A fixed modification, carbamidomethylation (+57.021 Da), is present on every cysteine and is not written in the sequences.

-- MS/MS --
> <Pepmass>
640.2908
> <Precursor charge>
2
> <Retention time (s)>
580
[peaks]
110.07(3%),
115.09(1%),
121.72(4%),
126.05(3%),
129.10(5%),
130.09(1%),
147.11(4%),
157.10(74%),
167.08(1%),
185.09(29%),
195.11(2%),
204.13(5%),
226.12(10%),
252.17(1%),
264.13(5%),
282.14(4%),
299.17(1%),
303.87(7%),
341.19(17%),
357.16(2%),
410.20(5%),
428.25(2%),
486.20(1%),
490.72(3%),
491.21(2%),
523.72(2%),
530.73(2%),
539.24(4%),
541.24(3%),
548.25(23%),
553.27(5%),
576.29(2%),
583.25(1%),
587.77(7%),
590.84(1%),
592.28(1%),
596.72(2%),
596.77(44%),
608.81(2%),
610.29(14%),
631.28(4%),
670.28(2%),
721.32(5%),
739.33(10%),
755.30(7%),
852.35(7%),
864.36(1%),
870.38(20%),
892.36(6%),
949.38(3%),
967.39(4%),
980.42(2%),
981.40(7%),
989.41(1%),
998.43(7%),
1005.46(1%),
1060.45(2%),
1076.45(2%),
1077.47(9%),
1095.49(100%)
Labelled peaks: {"147.11": "y(1)", "204.13": "y(2)", "341.19": "y(3)", "553.27": "y(5)", "610.29": "y(6)", "739.33": "y(7)", "870.38": "y(8)", "998.43": "y(9)", "1095.49": "y(10)", "548.25": "y(10)^2", "596.77": "y(11)^2", "185.09": "b(2)", "282.14": "b(3)", "410.20": "b(4)", "541.24": "b(5)", "670.28": "b(6)", "1076.45": "b(10)", "129.10": "y(1)-H2O", "130.09": "y(1)-NH3", "592.28": "y(6)-H2O", "721.32": "y(7)-H2O", "980.42": "y(9)-H2O", "981.40": "y(9)-NH3", "490.72": "y(9)-H2O^2", "491.21": "y(9)-NH3^2", "1077.47": "y(10)-H2O", "539.24": "y(10)-H2O^2", "587.77": "y(11)-H2O^2", "167.08": "b(2)-H2O", "264.13": "b(3)-H2O", "157.10": "a(2)", "631.28": "p-H2O^2", "195.11": "internal-PP", "226.12": "internal-PQ", "357.16": "internal-PQM", "486.20": "internal-PQME", "583.25": "internal-PPQME", "110.07": "immonium H"}
Proposed peptide: SPPQMEGPDHGK
Assignment confidence: 0.99
Modified residues: none
Precursor mass error: +0.6 ppm
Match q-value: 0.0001
Source protein: Nicotinamide/nicotinic acid mononucleotide adenylyltransferase 3 (NMNAT3, Q96T66)
Residues the ladder does not order: P8-D9

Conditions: Sample organism: Homo sapiens. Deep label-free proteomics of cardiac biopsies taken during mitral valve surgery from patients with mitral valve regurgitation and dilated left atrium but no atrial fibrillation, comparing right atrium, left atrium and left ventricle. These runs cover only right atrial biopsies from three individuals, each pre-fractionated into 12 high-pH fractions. Sample conditions: material: right atrium biopsy; clinical group: mitral valve regurgitation; fraction: 8. The proteins were cleaved with trypsin. Instrument and fragmentation method: Q Exactive, HCD.